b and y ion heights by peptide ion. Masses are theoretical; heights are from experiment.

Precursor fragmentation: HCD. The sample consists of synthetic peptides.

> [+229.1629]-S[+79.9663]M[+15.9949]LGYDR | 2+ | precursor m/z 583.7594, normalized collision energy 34
<peaks>
[175.119,100%] y1
[290.146,7%] y2
[397.169,18%] b1
[453.209,5%] y3
[510.231,48%] y4
[623.315,12%] y5
[657.288,4%] b3
[714.310,4%] b4
[770.350,4%] y6
[877.373,3%] b5
[992.400,5%] b6
</peaks>

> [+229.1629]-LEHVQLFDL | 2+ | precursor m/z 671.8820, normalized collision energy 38
<peaks>
[132.102,1%] y1
[247.129,4%] y2
[343.254,3%] b1
[354.716,22%] b4++
[394.197,1%] y3
[418.745,100%] b5++
[472.297,17%] b2
[475.287,12%] b6++
[606.335,3%] b8++
[609.356,37%] b3
[708.424,20%] b4
[836.483,5%] b5
[949.567,1%] b6
</peaks>

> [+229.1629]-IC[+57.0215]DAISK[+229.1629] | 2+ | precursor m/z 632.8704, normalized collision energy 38
<peaks>
[343.254,56%] b1
[376.276,45%] y1
[463.308,65%] y2
[503.285,15%] b2
[576.392,21%] y3
[618.312,100%] b3
[647.429,71%] y4
[689.349,43%] b4
[762.456,15%] y5
[802.433,28%] b5
[889.465,9%] b6
[922.487,38%] y6
</peaks>

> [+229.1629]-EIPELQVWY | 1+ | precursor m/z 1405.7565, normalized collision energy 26
<peaks>
[359.213,10%] b1
[472.297,43%] b2
[569.350,2%] b3
[698.392,20%] b4
[811.476,29%] b5
[934.467,23%] y7
[939.535,69%] b6
[1038.603,100%] b7
[1047.551,5%] y8
[1224.683,45%] b8
</peaks>

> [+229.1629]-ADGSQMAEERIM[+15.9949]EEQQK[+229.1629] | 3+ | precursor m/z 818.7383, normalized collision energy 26
<peaks>
[301.207,19%] b1
[376.276,38%] y1
[416.234,57%] b2
[473.256,10%] b3
[504.334,14%] y2
[560.288,10%] b4
[632.393,19%] y3
[652.809,14%] b10++
[688.346,29%] b5
[718.374,14%] y9++
[761.435,19%] y4
[818.414,100%] y11++
[1019.467,33%] b8
[1019.990,5%] y15++
[1037.513,10%] y6
[1148.509,19%] b9
</peaks>

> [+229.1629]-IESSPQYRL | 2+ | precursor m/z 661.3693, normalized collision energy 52
<peaks>
[132.102,5%] y1
[288.203,16%] y2
[343.254,89%] b1
[451.266,9%] y3
[472.297,100%] b2
[559.329,79%] b3
[579.325,2%] y4
[646.361,73%] b4
[676.378,8%] y5
[763.410,2%] y6
[850.442,4%] y7
[871.472,3%] b6
[979.484,3%] y8
</peaks>

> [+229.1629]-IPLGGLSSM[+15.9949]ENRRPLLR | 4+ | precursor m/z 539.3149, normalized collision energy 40
<peaks>
[175.119,16%] y1
[288.203,2%] y2
[308.867,8%] y7+++
[327.724,1%] y5++
[343.254,100%] b1
[351.881,2%] y8+++
[440.307,3%] b2
[462.796,3%] y7++
[498.340,14%] y4
[527.317,2%] y8++
[553.391,7%] b3
[604.668,3%] y16+++
[610.413,7%] b4
[644.351,1%] y10++
[654.441,1%] y5
[667.434,36%] b5
[687.867,2%] y11++
[744.409,1%] y12++
[780.518,3%] b6
[801.431,3%] y14++
[857.973,2%] y15++
[867.550,1%] b7
</peaks>

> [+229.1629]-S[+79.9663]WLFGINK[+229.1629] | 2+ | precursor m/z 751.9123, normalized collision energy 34
<peaks>
[376.276,55%] y1
[397.169,65%] b1
[490.319,83%] y2
[583.248,4%] b2
[603.403,23%] y3
[660.424,100%] y4
[696.332,24%] b3
[807.493,86%] y5
[843.400,12%] b4
[900.422,4%] b5
[920.577,34%] y6
[1013.506,3%] b6
[1106.656,29%] y7
[1127.549,2%] b7
</peaks>

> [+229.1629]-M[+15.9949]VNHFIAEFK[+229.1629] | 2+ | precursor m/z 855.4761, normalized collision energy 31
<peaks>
[376.276,62%] y1
[377.206,36%] b1
[523.344,95%] y2
[590.317,21%] b3
[652.387,42%] y3
[723.424,100%] y4
[727.376,40%] b4
[836.508,80%] y5
[874.444,38%] b5
[983.576,81%] y6
[987.528,16%] b6
[1120.635,76%] y7
[1187.608,20%] b8
[1234.678,55%] y8
[1333.747,46%] y9
</peaks>

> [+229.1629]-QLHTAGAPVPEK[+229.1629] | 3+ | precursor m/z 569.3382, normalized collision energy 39
<peaks>
[301.689,24%] y3++
[304.690,20%] b3++
[355.213,24%] b4++
[358.229,13%] b1
[376.276,32%] y1
[390.732,9%] b5++
[419.243,64%] b6++
[454.761,25%] b7++
[471.313,20%] b2
[503.288,4%] b8++
[505.318,17%] y2
[602.371,100%] y3
[608.372,11%] b3
[701.440,5%] y4
[709.419,4%] b4
[780.457,4%] b5
[798.492,12%] y5
[837.478,11%] b6
[908.515,9%] b7
</peaks>